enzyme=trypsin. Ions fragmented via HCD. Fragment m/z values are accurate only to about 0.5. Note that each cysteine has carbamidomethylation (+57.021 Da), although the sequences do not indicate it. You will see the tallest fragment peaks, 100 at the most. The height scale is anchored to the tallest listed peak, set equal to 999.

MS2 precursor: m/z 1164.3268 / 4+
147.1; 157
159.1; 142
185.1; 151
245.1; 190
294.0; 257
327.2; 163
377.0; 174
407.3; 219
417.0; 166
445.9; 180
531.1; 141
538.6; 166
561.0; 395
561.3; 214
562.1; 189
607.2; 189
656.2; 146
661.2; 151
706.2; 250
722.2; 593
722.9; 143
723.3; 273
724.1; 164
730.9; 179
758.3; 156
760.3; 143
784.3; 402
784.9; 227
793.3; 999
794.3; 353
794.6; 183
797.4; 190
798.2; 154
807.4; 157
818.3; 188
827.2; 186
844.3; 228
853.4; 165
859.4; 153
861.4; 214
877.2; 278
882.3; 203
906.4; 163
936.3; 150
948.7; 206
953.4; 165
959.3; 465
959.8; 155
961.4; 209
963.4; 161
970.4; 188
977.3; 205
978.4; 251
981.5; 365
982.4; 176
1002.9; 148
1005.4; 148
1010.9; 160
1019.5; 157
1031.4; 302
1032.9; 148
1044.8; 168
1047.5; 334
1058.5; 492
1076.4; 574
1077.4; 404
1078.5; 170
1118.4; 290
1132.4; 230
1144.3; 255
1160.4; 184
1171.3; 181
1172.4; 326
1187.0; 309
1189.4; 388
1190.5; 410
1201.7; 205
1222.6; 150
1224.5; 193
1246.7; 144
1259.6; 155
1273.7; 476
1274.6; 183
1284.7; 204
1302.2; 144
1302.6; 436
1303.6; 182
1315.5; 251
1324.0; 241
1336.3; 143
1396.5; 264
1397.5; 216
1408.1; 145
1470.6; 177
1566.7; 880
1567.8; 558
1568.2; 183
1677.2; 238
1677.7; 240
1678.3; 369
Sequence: APFTNFDPSVLLPSCTDYWAYFGSLTHPPLHESVTWIIFK - 0.99
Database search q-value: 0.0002; Precursor neutral mass: 4653.278 Da
Matched peaks: y1 at 147.1 | W immonium at 159.1 | y2 at 294.0 | y3 at 407.3 | b5 at 531.1 | b6-NH3 at 661.2 | b7 at 793.3 | b7+i at 794.3 | y6 at 807.4 | y7 at 906.4 | b9-H2O or y16(2+) at 959.3 | b9 at 977.3 | y18(2+) at 1031.4 | b10-H2O at 1058.5 | b10 at 1076.4 | b10+i at 1077.4 | y20(2+) at 1187.0 | b11 at 1189.4 | y21(2+) at 1222.6 | y10 at 1259.6 | b12 at 1302.6 | b12+i at 1303.6 | y13 at 1566.7 | y13+i at 1567.8